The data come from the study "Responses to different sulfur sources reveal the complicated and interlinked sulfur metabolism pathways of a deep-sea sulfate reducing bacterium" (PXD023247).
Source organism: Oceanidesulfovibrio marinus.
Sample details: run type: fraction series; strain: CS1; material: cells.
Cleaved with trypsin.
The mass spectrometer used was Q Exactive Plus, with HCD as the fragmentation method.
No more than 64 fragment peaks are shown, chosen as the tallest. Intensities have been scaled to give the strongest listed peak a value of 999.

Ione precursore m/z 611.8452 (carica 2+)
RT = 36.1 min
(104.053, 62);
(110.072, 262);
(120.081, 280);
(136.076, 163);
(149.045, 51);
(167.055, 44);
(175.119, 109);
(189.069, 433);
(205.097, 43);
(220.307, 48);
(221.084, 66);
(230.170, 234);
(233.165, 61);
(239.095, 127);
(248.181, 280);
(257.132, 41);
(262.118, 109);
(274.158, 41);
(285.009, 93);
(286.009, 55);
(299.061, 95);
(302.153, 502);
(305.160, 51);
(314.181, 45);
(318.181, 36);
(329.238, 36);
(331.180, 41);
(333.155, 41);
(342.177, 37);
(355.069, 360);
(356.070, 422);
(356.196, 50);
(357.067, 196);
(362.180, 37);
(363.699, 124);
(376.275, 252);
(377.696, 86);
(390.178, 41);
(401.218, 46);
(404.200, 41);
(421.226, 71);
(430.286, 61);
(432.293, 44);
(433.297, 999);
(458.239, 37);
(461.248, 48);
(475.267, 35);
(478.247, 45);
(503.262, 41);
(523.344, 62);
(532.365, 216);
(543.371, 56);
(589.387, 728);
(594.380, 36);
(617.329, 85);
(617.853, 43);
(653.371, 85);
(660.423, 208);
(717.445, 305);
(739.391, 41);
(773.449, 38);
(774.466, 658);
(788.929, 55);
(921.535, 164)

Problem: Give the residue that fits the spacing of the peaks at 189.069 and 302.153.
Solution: Taking the difference yields 113.084, in agreement with leucine or isoleucine (L/I), residue mass 113.084.

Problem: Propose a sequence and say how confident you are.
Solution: MGLFGGAGVGK[TMT6plex]
Est. probability: 99%
Other contenders: none close

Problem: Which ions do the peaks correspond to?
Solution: 104.053 immonium M | 120.081 immonium F | 189.069 b2 | 205.097 internal FG | 230.170 tag ion | 262.118 internal FGG | 274.158 a3 | 302.153 b3 | 318.181 internal GLF | 333.155 internal FGGA | 376.275 y1 | 433.297 y2 | 532.365 y3 | 589.387 y4 | 660.423 y5 | 717.445 y6 | 774.466 y7 | 921.535 y8